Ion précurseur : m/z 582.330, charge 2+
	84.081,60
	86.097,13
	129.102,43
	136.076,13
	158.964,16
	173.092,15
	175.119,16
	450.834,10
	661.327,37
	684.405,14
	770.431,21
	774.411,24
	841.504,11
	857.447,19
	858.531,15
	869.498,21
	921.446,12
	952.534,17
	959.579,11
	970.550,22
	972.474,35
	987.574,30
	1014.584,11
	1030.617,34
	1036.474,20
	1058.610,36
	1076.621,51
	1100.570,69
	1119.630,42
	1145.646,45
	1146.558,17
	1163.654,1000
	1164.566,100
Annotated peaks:
immonium L/I	86.097
immonium Y	136.076
b6-NH3	770.431
b7-NH3	869.498
a8	959.579
b8-NH3	970.550
b8	987.574
a9	1030.617
b9	1058.610
precursor	1163.654
What it could be:
1. YRRPITVTAS: 0.60
2. anything else: 0.40
Observed mass: 1162.645 Da

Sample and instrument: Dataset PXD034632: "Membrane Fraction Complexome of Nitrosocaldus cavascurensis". Sampled organism(s): Candidatus Nitrosocaldus cavascurensis. Sample details: material: cell membrane fraction; medium: freshwater medium with 1 mM ammonium chloride and 1 mM pyruvate; setting: bioreactor batch culture at 68 °C, pH 7.0; extract: n-dodecyl-beta-D-maltoside solubilized membrane proteins, blue-native PAGE gel bands. enzyme=trypsin. Instrument of acquisition: Q Exactive HF. Processing: isotope clusters collapsed and converted to charge 1; other peaks left as measured.